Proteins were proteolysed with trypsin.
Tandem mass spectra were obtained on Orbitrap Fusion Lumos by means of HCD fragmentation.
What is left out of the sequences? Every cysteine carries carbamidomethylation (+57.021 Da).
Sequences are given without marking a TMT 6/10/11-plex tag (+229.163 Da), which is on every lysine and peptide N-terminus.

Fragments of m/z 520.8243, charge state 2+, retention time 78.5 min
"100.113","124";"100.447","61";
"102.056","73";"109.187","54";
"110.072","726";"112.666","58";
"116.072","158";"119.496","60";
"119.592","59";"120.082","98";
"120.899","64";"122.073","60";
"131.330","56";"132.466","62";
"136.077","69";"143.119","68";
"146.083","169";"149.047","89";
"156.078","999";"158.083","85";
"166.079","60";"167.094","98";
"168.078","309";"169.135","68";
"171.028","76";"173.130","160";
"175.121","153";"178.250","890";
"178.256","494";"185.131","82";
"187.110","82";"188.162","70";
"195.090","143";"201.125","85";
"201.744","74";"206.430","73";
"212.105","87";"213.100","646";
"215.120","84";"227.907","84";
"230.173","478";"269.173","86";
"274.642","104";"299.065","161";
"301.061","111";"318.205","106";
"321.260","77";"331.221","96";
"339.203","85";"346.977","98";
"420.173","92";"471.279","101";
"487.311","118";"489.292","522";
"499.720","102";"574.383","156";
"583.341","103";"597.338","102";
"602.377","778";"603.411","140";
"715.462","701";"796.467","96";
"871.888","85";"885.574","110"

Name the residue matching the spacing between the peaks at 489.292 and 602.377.
Spacing 113.085 -> leucine or isoleucine (L/I), residue mass 113.084.

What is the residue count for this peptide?
It contains 8 residues.

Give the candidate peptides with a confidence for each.
TGTLLIGH
Chance of being right: 0.98

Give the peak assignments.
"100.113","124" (none);"100.447","61" (none);
"102.056","73" (none);"109.187","54" (none);
"110.072","726" (H immonium);"112.666","58" (none);
"116.072","158" (none);"119.496","60" (none);
"119.592","59" (none);"120.082","98" (none);
"120.899","64" (none);"122.073","60" (none);
"131.330","56" (none);"132.466","62" (none);
"136.077","69" (none);"143.119","68" (none);
"146.083","169" (none);"149.047","89" (none);
"156.078","999" (y1);"158.083","85" (none);
"166.079","60" (none);"167.094","98" (none);
"168.078","309" (none);"169.135","68" (none);
"171.028","76" (none);"173.130","160" (none);
"175.121","153" (none);"178.250","890" (none);
"178.256","494" (none);"185.131","82" (none);
"187.110","82" (none);"188.162","70" (none);
"195.090","143" (y2-H2O);"201.125","85" (none);
"201.744","74" (none);"206.430","73" (none);
"212.105","87" (none);"213.100","646" (y2);
"215.120","84" (none);"227.907","84" (none);
"230.173","478" (whole tag);"269.173","86" (none);
"274.642","104" (none);"299.065","161" (none);
"301.061","111" (none);"318.205","106" (none);
"321.260","77" (none);"331.221","96" (b1);
"339.203","85" (none);"346.977","98" (none);
"420.173","92" (none);"471.279","101" (b3-H2O);
"487.311","118" (none);"489.292","522" (b3);
"499.720","102" (none);"574.383","156" (a4);
"583.341","103" (none);"597.338","102" (none);
"602.377","778" (b4);"603.411","140" (none);
"715.462","701" (b5);"796.467","96" (none);
"871.888","85" (none);"885.574","110" (b7)

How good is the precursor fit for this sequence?
The error is +10.7 ppm relative to the theoretical m/z of 520.8187.

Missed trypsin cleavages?
It has none.